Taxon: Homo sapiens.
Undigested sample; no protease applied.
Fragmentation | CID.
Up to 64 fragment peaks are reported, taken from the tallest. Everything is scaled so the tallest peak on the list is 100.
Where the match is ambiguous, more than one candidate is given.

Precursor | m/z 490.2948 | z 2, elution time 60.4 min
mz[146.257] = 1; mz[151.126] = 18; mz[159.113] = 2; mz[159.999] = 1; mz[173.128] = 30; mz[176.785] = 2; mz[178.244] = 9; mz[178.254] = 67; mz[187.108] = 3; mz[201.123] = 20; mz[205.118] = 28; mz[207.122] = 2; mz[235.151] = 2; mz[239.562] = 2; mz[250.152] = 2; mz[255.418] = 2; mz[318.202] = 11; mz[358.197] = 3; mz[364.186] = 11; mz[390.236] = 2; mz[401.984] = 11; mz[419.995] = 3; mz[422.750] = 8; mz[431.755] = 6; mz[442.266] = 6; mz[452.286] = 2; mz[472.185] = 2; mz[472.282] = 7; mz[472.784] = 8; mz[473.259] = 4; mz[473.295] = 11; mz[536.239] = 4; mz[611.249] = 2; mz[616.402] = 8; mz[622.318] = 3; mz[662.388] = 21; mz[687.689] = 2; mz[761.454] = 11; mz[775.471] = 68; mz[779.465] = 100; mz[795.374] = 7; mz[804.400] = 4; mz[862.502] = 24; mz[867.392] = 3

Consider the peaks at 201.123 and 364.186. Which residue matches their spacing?
The distance between the peaks is 163.063, which fits the residue mass of tyrosine (Y), 163.063.

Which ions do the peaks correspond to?
205.118 y2 +SV
318.202 y3 +L
616.402 y6 +KGL
779.465 y7 +Y
390.236 y7^2+
201.123 b2 +SL
364.186 b3 +Y
662.388 b6 +KGL
775.471 b7 +L
862.502 b8 +S
431.755 b8^2+
187.108 y2-H2O
761.454 y7-H2O
422.750 b8-H2O^2+
173.128 a2

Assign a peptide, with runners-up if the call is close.
SLYKGLLSV (high, 99%)